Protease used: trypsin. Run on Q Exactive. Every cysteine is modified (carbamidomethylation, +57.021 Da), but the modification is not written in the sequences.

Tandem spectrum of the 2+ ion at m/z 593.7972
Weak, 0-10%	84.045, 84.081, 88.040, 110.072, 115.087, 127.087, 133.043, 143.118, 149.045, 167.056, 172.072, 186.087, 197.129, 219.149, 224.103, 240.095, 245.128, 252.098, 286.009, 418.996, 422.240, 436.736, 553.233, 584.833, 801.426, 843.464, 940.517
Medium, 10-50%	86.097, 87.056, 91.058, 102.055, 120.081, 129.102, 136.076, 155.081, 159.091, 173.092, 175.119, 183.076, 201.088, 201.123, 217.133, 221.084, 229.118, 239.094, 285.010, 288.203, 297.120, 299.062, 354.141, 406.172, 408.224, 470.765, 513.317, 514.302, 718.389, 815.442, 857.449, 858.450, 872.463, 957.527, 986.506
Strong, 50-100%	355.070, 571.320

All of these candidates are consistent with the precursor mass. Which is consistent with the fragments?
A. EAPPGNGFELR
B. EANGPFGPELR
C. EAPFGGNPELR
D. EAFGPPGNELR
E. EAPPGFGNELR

Choice B (EANGPFGPELR). Count of matched b and y ions: 4 for A, 11 for B, 5 for C, 4 for D and 4 for E.

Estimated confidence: 0.99
Ion assignments: 175.119 y1, 288.203 y2, 514.302 y4, 571.320 y5, 718.389 y6, 815.442 y7, 408.224 y7++, 872.463 y8, 436.736 y8++, 986.506 y9, 201.088 b2, 183.076 b2-H2O, 297.120 b3-H2O, 354.141 b4-H2O, 102.055 a1, 173.092 a2, 127.087 internal GP-CO, 155.081 internal GP, 172.072 internal NG, 186.087 internal AN, 217.133 internal PF-CO, 245.128 internal PF, 84.045 imm. E-H2O, 86.097 imm. L/I, 87.056 imm. N, 120.081 imm. F